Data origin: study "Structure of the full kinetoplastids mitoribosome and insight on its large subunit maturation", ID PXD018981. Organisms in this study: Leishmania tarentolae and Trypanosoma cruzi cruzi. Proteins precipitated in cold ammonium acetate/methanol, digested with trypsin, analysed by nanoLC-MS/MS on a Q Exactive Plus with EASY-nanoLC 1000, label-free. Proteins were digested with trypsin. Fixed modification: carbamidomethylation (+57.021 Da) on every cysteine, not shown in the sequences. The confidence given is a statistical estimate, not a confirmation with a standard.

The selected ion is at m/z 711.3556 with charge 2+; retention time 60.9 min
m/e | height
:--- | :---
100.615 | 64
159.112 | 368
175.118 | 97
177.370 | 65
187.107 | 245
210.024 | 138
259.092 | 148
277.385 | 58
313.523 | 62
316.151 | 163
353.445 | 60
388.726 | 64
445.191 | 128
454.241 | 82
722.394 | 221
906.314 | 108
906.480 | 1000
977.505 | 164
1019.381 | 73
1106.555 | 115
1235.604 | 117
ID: SVEEAPSPAELHR - 99%
Mass error: +1.4 ppm
Share of listed intensity explained: 78%
Bonds covered: 6 of 12
Identified fragments: a2 at 159.11, y1 at 175.12, b2 at 187.11, internal EE at 259.09, b3 at 316.15, b4 at 445.19, y6 at 722.39, y8 at 906.48, y9 at 977.51, y10 at 1106.56, y11 at 1235.60